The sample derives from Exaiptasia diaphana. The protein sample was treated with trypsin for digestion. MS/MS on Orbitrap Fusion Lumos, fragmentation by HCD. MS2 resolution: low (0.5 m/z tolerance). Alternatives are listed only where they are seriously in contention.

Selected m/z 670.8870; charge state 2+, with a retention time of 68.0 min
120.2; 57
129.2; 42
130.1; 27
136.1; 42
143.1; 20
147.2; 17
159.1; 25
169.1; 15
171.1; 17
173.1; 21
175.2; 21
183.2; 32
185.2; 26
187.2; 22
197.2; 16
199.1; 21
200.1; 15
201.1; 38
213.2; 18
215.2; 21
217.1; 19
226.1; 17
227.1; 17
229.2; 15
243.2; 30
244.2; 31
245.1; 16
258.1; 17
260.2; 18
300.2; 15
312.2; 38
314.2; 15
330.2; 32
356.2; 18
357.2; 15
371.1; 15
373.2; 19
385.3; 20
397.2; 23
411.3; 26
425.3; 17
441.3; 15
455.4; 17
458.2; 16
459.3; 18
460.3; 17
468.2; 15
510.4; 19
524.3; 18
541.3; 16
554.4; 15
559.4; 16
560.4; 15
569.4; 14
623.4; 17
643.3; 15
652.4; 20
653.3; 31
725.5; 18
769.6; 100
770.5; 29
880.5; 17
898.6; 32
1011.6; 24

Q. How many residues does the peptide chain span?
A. Number of residues: 12.

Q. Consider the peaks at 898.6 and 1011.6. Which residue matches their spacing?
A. Subtraction gives 113.0, which matches the residue mass of leucine or isoleucine (L/I) (113.1).

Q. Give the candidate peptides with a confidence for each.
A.
* LSELEPLADLLK (very high, 99%)

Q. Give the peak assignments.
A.
- y7, 769.6
- y1-H2O, 129.2
- b2, 201.1
- b3-H2O, 312.2
- b3, 330.2
- b2-H2O, 183.2
- y8, 898.6
- y2-NH3, 243.2
- y7 isotope, 770.5
- y9, 1011.6
- a2, 173.1
- y7 2+, 385.3
- y3, 373.2
- y2, 260.2
- y1, 147.2
- y8-H2O, 880.5
- b4-H2O, 425.3
- y5, 559.4
- y5-H2O, 541.3
- b5-H2O, 554.4

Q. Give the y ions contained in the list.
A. y1, y2, y3, y5, y7, y8 and y9.